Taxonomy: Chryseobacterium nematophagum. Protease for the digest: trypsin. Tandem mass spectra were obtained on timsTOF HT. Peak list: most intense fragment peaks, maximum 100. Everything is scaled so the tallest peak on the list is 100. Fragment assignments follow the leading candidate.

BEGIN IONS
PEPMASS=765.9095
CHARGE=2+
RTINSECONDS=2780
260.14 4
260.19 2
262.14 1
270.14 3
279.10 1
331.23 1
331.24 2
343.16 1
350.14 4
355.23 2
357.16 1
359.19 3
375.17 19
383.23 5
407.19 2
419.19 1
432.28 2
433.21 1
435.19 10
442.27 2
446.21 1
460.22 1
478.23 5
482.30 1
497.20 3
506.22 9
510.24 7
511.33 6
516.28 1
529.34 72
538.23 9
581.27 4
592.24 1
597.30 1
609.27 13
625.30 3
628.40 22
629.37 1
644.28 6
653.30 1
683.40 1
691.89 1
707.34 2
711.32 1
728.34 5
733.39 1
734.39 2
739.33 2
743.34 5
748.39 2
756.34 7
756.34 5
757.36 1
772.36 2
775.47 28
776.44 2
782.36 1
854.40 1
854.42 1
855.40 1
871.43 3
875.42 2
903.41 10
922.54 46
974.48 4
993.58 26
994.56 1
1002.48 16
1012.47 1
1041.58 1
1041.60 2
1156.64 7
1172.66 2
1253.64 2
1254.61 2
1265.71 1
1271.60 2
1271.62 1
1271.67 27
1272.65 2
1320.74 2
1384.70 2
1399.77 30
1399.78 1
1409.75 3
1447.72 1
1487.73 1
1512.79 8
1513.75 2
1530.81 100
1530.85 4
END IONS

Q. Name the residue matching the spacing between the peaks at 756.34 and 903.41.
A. The gap comes to 147.07. The residue that fits is phenylalanine (F), residue mass 147.07.

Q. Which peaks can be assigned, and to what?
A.
260.19 → y2+
331.24 → y3+
432.28 → y4+
529.34 → y5+
628.40 → y6+
775.47 → y7+
922.54 → y8+
993.58 → y9+
1156.64 → y10+
1271.67 → y11+
1399.77 → y12+
260.14 → b2+
375.17 → b3+
538.23 → b4+
609.27 → b5+
756.34 → b6+
903.41 → b7+
1002.48 → b8+
1271.62 → b11+
1384.70 → b12+
511.33 → y5-H2O+
357.16 → b3-H2O+
510.24 → a4+
581.27 → a5+
728.34 → a6+
875.42 → a7+
974.48 → a8+
1530.81 → parent+
270.14 → int PTA
279.10 → int DY
350.14 → int DYA
383.23 → int PTAL
407.19 → int KDY
478.23 → int KDYA
497.20 → int DYAF

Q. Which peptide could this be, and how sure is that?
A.
1. MKDYAFFVPTALK - 99%

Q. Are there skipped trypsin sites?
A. 1, namely after K2.

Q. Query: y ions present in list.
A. y2, y3, y4, y5, y6, y7, y8, y9, y10, y11 and y12.